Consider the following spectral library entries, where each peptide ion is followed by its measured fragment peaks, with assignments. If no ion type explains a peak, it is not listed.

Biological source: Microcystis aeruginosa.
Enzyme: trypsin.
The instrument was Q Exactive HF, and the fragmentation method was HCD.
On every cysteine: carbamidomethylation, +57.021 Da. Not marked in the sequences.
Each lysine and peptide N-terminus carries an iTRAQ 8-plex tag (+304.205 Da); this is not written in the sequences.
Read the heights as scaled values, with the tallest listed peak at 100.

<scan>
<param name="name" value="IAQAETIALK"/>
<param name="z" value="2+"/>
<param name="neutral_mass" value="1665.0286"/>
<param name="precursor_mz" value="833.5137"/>
<MZ>305.210 390.299 418.294 451.316 489.329 564.400 617.391 635.438 688.429 817.465 900.499 918.516 1013.582 1102.637 1215.723</MZ>
<I>62 22 100 90 40 20 31 25 16 16 12 16 9 19 8</I>
<assignment>"whole tag" "a1" "b1" "y1" "b2" "y2" "b3" "y3" "b4" "b5" "b6-H2O" "b6" "b7-H2O" "b8" "b9"</assignment>
</scan>
Confidence: probable